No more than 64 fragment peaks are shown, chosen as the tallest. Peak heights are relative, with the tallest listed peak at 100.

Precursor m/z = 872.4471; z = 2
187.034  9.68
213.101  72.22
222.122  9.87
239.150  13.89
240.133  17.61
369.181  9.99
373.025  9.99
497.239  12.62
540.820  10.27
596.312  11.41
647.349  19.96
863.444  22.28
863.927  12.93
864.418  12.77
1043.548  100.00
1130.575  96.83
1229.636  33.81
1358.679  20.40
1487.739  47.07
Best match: QKEEVSPEAVGVTSQR (probable)
Modifications: none; Chemical formula: C72H122N22O28; Theoretical neutral mass: 1742.8799 Da; Precursor error: -0.1 ppm; Share of listed intensity explained: 77%; Bond coverage: 6 of 15; Taxon: Homo sapiens; Precursor neutral mass: 1742.880 Da; Order taken from the database: Q1-K2, P7-V10, G11-R16
Ion assignments:
* 239.150 = b2-H2O
* 240.133 = b2-NH3
* 369.181 = b3-NH3
* 497.239 = b4-H2O
* 596.312 = b5-H2O
* 647.349 = y6
* 863.444 = precursor-H2O++
* 863.927 = precursor-NH3++
* 1043.548 = y10
* 1130.575 = y11
* 1229.636 = y12
* 1358.679 = y13
* 1487.739 = y14

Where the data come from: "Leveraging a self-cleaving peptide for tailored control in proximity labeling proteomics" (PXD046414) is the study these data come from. The sample is from Homo sapiens. Sample conditions: material: cells; extract: streptavidin pull-down of biotinylated proteins. For digestion, trypsin was used. Data acquired on Q Exactive HF. Charge deconvolution was applied to those fragments whose charge was readable.